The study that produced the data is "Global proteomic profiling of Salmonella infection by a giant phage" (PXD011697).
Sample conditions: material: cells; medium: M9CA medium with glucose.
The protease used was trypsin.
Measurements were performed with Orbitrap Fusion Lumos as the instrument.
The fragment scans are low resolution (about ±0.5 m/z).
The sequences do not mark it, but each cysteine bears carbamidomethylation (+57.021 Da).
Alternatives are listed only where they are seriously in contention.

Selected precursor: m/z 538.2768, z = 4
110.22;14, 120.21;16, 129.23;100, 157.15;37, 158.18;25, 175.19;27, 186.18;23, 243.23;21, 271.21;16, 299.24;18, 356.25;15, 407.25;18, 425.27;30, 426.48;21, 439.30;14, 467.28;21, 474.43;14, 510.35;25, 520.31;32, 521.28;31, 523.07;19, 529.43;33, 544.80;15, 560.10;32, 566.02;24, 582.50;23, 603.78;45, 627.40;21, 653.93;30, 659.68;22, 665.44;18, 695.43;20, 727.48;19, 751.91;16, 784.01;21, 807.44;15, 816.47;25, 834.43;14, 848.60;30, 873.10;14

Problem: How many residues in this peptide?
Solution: 19 amino acid residues.

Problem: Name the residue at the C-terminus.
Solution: That is arginine (R).

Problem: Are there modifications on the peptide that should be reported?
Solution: Yes. Mods: oxidation on M8 and oxidation on M16.

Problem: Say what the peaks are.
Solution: 129.23: a2, 603.78: y15^3+, 157.15: b2 or y1-H2O, 653.93: y11^2+, 848.60: y14^2+, 175.19: y1, 816.47: a8, 243.23: a3, 784.01: y13^2+, 523.07: y13^3+, 727.48: y12^2+, 665.44: y17^3+, 407.25: y6^2+, 271.21: b3 or y2-NH3, 110.22: imm H

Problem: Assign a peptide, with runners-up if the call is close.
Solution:
1. GVNAIELM(ox)HDAIGHIM(ox)QLR - high

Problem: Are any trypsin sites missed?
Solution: No.

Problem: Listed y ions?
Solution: y1, y6, y11, y12, y13, y14, y15 and y17.

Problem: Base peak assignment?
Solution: The peak at m/z 129.23 is the ion a2, which here means the first 2 residues (GV), charge 1+, minus CO.